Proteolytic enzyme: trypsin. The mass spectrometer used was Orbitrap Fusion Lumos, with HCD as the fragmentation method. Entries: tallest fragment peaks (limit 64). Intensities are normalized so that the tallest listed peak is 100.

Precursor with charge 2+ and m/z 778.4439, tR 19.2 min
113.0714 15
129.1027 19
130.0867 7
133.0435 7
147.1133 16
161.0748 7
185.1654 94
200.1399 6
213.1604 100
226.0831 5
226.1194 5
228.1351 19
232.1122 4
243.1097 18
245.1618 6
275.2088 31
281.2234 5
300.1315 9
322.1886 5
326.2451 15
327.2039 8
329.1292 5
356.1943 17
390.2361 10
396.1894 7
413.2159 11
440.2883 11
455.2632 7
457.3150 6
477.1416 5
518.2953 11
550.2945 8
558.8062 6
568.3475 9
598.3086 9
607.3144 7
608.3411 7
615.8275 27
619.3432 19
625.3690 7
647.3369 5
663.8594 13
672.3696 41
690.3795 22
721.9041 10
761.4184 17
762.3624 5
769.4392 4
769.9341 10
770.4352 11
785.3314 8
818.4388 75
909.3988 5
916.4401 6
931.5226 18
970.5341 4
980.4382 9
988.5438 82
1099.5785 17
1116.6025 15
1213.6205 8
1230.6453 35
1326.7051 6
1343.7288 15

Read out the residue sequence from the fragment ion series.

A neutral mass of 1554.873 Da follows from the precursor at m/z 778.4439 with charge 2+.

We read the y series from the C-terminus, starting from water plus a proton (19.018):
y1 147.1133: +128.0955 = K
y2 275.2088: +128.0955 = K
y3 390.2361: +115.0273 = D
y4 518.2953: +128.0592 = Q
y5 619.3432: +101.0479 = T
y6 690.3795: +71.0363 = A
y7 761.4184: +71.0389 = A
y8 818.4388: +57.0204 = G
y9 931.5226: +113.0838 = L/I
y10 988.5438: +57.0212 = G
y11 1116.6025: +128.0587 = Q
y12 1230.6453: +114.0428 = N
y13 1343.7288: +113.0835 = L/I
MH+ exceeds the last y ion by 212.15, corresponding to tentatively L/I + V, order unknown

b ladder, read from the N-terminal end, beginning with a proton (1.007):
b2 213.1604: +212.1531 = tentatively L/I + V, order unknown
b3 326.2451: +113.0847 = L/I
b4 440.2883: +114.0432 = N
b5 568.3475: +128.0592 = Q
b6 625.3690: +57.0215 = G

Putting the steps together: {212.1531}LNQGLGAATQDKK. This is not a full sequence. L is written for L/I.

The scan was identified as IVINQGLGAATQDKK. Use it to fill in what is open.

IV accounts for the 212.1531 gap (calc. 212.152).
The peptide's calculated mass is 1554.873 Da.

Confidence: confident, 99%
Peaks accounted for:
129.1027: y1-H2O
130.0867: y1-NH3
147.1133: y1
185.1654: a2
200.1399: int(IN-CO)
213.1604: b2
228.1351: int(IN)
243.1097: int(NQ)
275.2088: y2
300.1315: int(NQG)
326.2451: b3
327.2039: int(VIN)
356.1943: int(INQ)
390.2361: y3
413.2159: int(INQG)
440.2883: b4
455.2632: int(VINQ)
518.2953: y4
550.2945: y11-NH3^2
558.8062: y11^2
568.3475: b5
607.3144: y12-NH3^2
608.3411: b6-NH3
615.8275: y12^2
619.3432: y5
625.3690: b6
663.8594: y13-NH3^2
672.3696: y13^2
690.3795: y6
721.9041: y14^2
761.4184: y7
769.4392: parent-H2O^2
769.9341: parent-NH3^2
770.4352: parent-NH3^2+i
818.4388: y8
931.5226: y9
970.5341: y10-H2O
988.5438: y10
1099.5785: y11-NH3
1116.6025: y11
1213.6205: y12-NH3
1230.6453: y12
1326.7051: y13-NH3
1343.7288: y13